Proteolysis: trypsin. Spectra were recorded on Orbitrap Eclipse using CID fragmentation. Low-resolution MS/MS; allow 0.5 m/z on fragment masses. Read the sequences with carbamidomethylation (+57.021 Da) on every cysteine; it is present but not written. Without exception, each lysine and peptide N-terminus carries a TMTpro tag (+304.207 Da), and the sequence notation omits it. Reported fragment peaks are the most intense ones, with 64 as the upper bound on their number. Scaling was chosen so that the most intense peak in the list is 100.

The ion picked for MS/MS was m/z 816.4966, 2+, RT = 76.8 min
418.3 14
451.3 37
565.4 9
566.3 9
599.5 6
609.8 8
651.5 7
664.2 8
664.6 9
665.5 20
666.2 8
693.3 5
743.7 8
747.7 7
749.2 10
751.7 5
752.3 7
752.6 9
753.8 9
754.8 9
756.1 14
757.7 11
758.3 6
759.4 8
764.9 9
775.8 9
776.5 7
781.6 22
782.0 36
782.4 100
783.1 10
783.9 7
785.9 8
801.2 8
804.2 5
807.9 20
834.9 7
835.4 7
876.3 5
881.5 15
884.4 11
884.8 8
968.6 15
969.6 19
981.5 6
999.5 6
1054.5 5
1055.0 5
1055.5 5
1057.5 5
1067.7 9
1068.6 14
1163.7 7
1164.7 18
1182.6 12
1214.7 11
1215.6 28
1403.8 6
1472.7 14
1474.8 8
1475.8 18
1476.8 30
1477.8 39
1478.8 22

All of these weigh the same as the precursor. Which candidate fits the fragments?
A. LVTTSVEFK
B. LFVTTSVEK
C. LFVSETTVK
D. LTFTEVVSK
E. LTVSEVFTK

Chosen: C (LFVSETTVK).

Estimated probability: 0.99
Peak assignments:
451.3,y1
651.5,y3
752.6,y4
881.5,y5
968.6,y6
1067.7,y7
1214.7,y8
418.3,b1
565.4,b2
751.7,b4
981.5,b6
1163.7,b8-H2O
807.9,parent-H2O++